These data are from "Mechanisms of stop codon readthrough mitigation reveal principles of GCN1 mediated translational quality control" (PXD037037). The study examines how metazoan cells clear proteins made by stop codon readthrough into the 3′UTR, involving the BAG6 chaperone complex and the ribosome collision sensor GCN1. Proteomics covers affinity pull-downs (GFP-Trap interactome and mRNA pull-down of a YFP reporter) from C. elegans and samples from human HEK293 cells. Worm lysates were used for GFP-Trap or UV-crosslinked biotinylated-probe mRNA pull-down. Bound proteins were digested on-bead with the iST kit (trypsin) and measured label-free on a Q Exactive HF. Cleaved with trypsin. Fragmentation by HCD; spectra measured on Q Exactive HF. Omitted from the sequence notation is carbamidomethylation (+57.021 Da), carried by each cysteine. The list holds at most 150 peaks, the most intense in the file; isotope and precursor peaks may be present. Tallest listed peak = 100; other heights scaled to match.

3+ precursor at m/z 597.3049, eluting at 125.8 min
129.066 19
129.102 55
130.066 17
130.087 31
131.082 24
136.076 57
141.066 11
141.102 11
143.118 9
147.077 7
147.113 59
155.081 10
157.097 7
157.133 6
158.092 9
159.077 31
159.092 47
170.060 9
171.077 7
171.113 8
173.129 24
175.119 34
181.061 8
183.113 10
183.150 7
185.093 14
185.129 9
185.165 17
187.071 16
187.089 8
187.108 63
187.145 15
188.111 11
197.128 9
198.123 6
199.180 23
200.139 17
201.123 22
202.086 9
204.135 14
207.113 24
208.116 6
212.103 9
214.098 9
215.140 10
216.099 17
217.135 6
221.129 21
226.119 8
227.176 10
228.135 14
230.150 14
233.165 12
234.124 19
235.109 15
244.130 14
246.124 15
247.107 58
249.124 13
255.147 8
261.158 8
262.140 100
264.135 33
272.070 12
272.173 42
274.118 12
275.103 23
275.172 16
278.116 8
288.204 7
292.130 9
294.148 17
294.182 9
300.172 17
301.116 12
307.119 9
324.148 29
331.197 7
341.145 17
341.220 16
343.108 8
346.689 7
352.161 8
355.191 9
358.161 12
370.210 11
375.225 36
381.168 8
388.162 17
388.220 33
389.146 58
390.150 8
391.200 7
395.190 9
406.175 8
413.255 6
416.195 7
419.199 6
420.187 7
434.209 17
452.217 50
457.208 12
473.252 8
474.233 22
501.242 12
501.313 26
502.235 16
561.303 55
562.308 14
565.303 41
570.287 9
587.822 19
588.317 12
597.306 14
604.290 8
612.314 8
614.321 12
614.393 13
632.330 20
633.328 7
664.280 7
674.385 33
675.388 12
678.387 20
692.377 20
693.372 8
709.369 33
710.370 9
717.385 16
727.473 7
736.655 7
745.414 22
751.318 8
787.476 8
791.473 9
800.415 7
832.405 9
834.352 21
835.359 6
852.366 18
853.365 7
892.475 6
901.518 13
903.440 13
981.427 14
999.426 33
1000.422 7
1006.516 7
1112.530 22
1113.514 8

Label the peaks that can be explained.
y1 at 147.113, y2 at 294.148, y3 at 395.190, y4 at 452.217, y5 at 565.303, y6 at 678.387, y7 at 791.473, b2 at 324.148, b5 at 664.280, b6 at 751.318, b7 at 852.366, b8 at 999.426, b9 at 1112.530, y1-H2O at 129.102, y1-NH3 at 130.087, y2-CH4SO at 230.150, y3-CH4SO at 331.197, y4-CH4SO at 388.220, y4-H2O at 434.209, y6-CH4SO at 614.393, y7-CH4SO at 727.473, b7-H2O at 834.352, b8-H2O at 981.427, b10-H2O++ at 604.290, p+++ at 597.306, int. PNE at 341.145, int. LGTM[Oxidation] at 419.199, imm W at 159.092, b7-H2O isotope at 835.359, b7 isotope at 853.365, b8 isotope at 1000.422

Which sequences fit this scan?
  WHPNESTFLLLGTM[Oxidation]K (almost certain)

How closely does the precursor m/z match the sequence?
Calculation gives m/z 597.3029, hence an error of +3.3 ppm.

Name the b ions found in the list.
b2, b5, b6, b7, b8 and b9.

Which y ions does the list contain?
y1, y2, y3, y4, y5, y6 and y7.

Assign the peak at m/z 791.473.
The annotation at m/z 791.473 is y7, which stands for the last 7 residues (LLLGTMK), charge 1+.